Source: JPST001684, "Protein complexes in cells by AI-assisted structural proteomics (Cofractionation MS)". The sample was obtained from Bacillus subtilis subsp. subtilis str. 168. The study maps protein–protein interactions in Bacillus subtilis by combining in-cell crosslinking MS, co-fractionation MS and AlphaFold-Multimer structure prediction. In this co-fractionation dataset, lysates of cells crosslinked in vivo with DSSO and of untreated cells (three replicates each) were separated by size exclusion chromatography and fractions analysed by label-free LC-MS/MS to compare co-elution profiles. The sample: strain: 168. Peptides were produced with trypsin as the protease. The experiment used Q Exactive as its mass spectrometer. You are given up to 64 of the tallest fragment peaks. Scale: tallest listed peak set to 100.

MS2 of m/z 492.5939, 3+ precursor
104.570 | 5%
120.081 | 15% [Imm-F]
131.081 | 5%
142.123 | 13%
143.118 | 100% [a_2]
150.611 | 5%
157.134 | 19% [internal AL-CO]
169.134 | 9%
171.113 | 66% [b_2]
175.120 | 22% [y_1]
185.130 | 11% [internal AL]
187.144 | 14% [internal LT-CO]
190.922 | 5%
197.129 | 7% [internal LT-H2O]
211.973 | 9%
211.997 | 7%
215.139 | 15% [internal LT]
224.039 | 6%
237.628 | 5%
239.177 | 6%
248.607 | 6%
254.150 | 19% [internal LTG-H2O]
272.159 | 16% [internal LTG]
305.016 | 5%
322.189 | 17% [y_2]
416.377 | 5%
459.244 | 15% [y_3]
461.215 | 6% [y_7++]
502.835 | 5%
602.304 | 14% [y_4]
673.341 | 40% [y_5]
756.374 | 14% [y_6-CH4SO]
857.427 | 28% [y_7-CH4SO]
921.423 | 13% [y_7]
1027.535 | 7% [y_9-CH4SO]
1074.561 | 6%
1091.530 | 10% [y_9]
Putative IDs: {"VALTGLTM[Oxidation]AE[Methyl]HFR": "90%"}
Modifications: oxidation on M8 and methylation on E10; Precursor error: -0.2 ppm; Bonds covered: 8 of 12; From protein: ATP synthase subunit beta (atpD, P37809); Location: 228-240; Observed mass: 1474.760 Da; Residues whose order the peaks leave open: V1-A2, L3-T4, G5-L6, T7-M8